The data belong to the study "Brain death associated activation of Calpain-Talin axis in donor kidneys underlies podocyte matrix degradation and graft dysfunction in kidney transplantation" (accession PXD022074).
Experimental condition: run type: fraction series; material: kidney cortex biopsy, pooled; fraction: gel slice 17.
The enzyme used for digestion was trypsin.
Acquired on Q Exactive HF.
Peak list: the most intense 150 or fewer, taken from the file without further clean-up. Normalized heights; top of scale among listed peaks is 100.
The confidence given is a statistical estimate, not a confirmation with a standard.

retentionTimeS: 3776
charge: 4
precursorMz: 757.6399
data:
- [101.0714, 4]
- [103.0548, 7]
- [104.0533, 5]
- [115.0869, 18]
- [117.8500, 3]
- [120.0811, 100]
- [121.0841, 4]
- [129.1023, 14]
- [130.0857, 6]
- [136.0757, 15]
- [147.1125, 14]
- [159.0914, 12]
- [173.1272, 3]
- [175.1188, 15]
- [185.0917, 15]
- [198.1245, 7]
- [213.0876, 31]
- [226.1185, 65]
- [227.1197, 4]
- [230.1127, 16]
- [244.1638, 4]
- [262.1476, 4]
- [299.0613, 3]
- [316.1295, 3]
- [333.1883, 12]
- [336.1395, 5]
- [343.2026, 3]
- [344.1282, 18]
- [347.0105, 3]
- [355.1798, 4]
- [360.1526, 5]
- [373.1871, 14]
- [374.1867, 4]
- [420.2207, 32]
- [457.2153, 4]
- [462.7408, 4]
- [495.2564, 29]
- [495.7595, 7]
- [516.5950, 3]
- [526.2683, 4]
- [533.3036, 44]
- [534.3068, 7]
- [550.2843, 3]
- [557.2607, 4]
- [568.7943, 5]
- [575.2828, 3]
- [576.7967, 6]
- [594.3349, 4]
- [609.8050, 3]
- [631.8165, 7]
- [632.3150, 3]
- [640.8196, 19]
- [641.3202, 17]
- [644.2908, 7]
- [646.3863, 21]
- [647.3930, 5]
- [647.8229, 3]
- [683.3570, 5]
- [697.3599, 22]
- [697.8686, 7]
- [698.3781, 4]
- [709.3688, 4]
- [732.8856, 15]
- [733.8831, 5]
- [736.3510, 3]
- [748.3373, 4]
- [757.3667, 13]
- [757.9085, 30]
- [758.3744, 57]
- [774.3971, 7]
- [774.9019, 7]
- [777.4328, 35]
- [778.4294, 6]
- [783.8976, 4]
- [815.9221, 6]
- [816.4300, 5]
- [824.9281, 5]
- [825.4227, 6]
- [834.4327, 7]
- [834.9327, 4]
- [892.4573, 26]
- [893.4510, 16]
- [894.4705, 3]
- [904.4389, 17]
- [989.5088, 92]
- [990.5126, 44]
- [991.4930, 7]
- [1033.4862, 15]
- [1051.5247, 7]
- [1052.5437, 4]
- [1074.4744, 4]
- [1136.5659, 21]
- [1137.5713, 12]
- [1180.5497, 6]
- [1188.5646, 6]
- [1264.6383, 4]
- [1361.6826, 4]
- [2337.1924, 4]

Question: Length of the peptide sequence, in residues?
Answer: The peptide has 28 residues.

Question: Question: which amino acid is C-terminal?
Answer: Arginine [R].

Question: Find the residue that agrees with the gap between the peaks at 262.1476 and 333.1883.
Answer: Gap: 71.0407 | Match: alanine (A) | Residue mass: 71.0371

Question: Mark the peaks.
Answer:
y(1)+: 175.1188
y(2)+: 262.1476
y(3)+: 333.1883
y(4)+: 420.2207
y(5)+: 533.3036
y(6)+: 646.3863
y(7)+: 777.4328
y(8)+: 892.4573
y(9)+: 989.5088
y(9)++: 495.2564
y(10)+: 1136.5659
y(10)++: 568.7943
y(11)+: 1264.6383
y(12)+: 1361.6826
b(6)+: 594.3349
b(7)+: 709.3688
b(7)++: 355.1798
b(10)+: 1051.5247
b(10)++: 526.2683
b(11)++: 576.7967
b(12)++: 640.8196
b(13)++: 697.3599
b(14)++: 732.8856
b(12)-H2O++: 631.8165
b(15)-H2O++: 774.3971
b(16)-H2O++: 824.9281
b(16)-NH3++: 825.4227
a(3)+: 244.1638
int(PD-CO): 185.0917
int(PQ-CO): 198.1245
int(PD): 213.0876
int(PQ): 226.1185
int(TQ): 230.1127
int(PDM): 344.1282
int(FPD): 360.1526
int(PQF): 373.1871
immonium Q: 101.0714
immonium M: 104.0533
immonium F: 120.0811
immonium W: 159.0914
immonium F isotope: 121.0841
int(PQ) isotope: 227.1197
int(PQF) isotope: 374.1867
y(9)++ isotope: 495.7595
y(5)+ isotope: 534.3068
b(12)-H2O++ isotope: 632.3150
b(12)++ isotope: 641.3202
y(6)+ isotope: 647.3930
b(15)-H2O++ isotope: 774.9019
y(7)+ isotope: 778.4294
y(9)+ isotope: 990.5126
y(10)+ isotope: 1137.5713

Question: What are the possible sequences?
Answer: GTLKGHN[+0.9840]GWVTQIATTPQFPDMILSASR (0.98)